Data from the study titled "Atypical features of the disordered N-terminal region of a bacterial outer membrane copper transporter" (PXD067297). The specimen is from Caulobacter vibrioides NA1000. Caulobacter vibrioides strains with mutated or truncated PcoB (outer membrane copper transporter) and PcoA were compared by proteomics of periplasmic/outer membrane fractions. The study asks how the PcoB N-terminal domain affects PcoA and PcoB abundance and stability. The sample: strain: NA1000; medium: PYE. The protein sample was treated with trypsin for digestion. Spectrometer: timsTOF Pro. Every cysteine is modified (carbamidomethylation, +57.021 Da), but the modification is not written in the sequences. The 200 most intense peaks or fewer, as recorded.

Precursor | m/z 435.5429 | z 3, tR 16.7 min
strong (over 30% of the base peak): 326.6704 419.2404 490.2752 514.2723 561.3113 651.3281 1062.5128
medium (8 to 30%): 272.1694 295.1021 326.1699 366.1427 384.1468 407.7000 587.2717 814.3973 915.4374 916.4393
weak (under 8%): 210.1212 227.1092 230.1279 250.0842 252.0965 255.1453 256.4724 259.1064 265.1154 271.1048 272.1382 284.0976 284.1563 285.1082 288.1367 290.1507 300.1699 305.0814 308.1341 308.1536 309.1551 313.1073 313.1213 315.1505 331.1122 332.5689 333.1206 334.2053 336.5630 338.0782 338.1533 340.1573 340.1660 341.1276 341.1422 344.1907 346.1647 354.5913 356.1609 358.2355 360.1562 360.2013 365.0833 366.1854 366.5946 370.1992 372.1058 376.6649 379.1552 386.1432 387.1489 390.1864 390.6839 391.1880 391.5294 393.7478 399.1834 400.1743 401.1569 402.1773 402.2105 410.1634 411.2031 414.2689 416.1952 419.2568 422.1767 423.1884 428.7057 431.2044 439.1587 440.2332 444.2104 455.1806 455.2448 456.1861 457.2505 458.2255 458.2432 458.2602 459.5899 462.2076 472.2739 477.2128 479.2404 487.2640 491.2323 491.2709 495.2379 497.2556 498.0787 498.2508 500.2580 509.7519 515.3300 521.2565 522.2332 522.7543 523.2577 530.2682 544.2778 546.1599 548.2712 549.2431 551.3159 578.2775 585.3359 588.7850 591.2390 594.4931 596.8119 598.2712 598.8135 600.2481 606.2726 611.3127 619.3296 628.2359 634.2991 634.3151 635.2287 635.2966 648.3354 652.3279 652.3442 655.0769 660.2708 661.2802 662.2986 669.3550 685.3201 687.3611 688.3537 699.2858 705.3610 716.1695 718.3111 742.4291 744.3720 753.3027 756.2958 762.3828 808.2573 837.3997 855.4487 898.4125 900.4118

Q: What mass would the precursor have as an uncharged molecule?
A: Evaluating 3 × (m/z − 1.00728) gives 1303.607 Da.

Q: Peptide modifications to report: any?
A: No, there is none to report.

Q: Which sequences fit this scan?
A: GGQFTYHGPGQR (99%)

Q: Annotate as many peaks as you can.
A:
  360.2013 y3+
  457.2505 y4+
  514.2723 y5+
  651.3281 y6+
  326.1699 y6++
  814.3973 y7+
  407.7000 y7++
  915.4374 y8+
  458.2255 y8++
  1062.5128 y9+
  491.2323 b5+
  440.2332 y4-NH3+
  497.2556 y5-NH3+
  634.3151 y6-NH3+
  399.1834 y7-NH3++
  898.4125 y8-NH3+
  522.7543 y9-H2O++
  587.2717 y10-NH3++
  402.1773 internal TYH
  549.2431 internal FTYH
  523.2577 y9-H2O++ iso1
  652.3279 y6+ iso1
  916.4393 y8+ iso1

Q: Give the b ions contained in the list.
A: b5.

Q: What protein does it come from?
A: Octanoyltransferase (lipB, Q9A6B8), residues 77 to 88.

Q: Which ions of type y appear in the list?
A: y3, y4, y5, y6, y7, y8 and y9.

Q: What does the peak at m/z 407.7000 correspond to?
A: m/z 407.7000 corresponds to y7++, i.e. the last 7 residues (YHGPGQR), charge 2+.